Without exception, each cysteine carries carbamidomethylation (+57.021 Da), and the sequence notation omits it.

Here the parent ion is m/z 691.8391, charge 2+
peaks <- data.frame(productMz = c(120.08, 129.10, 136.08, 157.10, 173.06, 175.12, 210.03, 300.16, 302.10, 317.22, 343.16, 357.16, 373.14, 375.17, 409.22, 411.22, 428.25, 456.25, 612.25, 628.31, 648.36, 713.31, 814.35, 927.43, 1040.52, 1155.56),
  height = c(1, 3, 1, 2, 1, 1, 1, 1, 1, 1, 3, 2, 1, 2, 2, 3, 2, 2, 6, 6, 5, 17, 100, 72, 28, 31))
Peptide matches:
1. GVADLITTCYGGR (very strong, 99%)
Chemical formula: C58H95N17O20S
Error: -1.7 ppm
Explained intensity: 91%
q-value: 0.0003
Neutral mass: 1381.664 Da
Peptide ends: one end was not made by the enzyme
Order not fixed by the main ion series: G1-V2, C9-G12
Annotation: [(129.10, "a2"), (136.08, "imm. Y"), (157.10, "b2"), (175.12, "y1"), (300.16, "internal ADL"), (343.16, "b4"), (428.25, "a5"), (456.25, "b5"), (612.25, "y5"), (713.31, "y6"), (814.35, "y7"), (927.43, "y8"), (1040.52, "y9"), (1155.56, "y10")]

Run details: The analysed material came from Homo sapiens. The study asks whether the tumor extracellular matrix directly educates tumor-associated macrophage phenotypes in ovarian cancer omental metastasis. Patient metastatic tissues were decellularized, and their ECM composition was profiled by ECM-focused proteomics; these profiles were grouped into ECM composition groups and related to disease score and immune cell counts. Monocytes were then cultured on the decellularized tissues. Recorded for this sample: clinical group: ovarian cancer metastasis; extract: ECM enrichment, urea solubilization, trypsin digest. Digestion protease: trypsin. MS used: Q Exactive.